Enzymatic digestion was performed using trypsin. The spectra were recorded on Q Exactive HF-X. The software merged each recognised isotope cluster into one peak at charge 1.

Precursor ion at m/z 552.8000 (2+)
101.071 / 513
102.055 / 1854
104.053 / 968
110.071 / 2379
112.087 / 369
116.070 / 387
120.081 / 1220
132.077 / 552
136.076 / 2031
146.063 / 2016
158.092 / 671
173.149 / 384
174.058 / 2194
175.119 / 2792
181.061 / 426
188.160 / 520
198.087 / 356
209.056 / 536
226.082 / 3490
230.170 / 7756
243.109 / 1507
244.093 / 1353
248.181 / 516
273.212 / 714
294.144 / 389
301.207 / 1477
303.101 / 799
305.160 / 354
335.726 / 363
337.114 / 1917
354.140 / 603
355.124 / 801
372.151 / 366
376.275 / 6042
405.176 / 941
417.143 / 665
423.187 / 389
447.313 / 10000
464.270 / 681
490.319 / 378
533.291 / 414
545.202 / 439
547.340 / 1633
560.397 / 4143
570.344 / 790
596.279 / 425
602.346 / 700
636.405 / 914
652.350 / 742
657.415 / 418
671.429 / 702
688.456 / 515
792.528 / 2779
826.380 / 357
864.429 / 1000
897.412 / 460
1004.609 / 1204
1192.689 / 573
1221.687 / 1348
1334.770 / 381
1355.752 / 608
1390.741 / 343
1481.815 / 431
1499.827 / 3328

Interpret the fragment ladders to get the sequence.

A precursor at m/z 552.8000 with charge 2+ means a neutral mass of 1103.585 Da.

y ladder from the C-terminus, baseline water + proton = 19.018:
y1 376.275: +357.257 = K(+229.16)
y2 447.313: +71.038 = A
y3 560.397: +113.084 = L/I
y4 688.456: +128.059 = Q
From the last y ion to the intact peptide (MH+): 416.14 = a gap that this step does not resolve

Stepping through the b ions from the N-terminus, beginning from a proton (1.007):
b1 174.058: +173.051 = M with the terminal +42.01
b2 303.101: +129.043 = E
b3 417.143: +114.042 = N
b4 545.202: +128.059 = Q
Whole peptide (MH+, less water) minus the last b ion: 541.38 = a gap that this step does not resolve

Answer: the peptide is [+42.0106]-MENQLAK[+229.1629], with calculated mass 1103.585 Da. These steps cannot tell L from I.

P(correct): 0.99
Peak annotations: 376.275 -> y1, 447.313 -> y2, 560.397 -> y3, 688.456 -> y4, 174.058 -> b1, 303.101 -> b2, 417.143 -> b3, 545.202 -> b4, 671.429 -> y4-17, 146.063 -> a1, 354.140 -> int ENQ-18, 372.151 -> int ENQ, 101.071 -> imm Q, 102.055 -> imm E, 104.053 -> imm M, 230.170 -> whole tag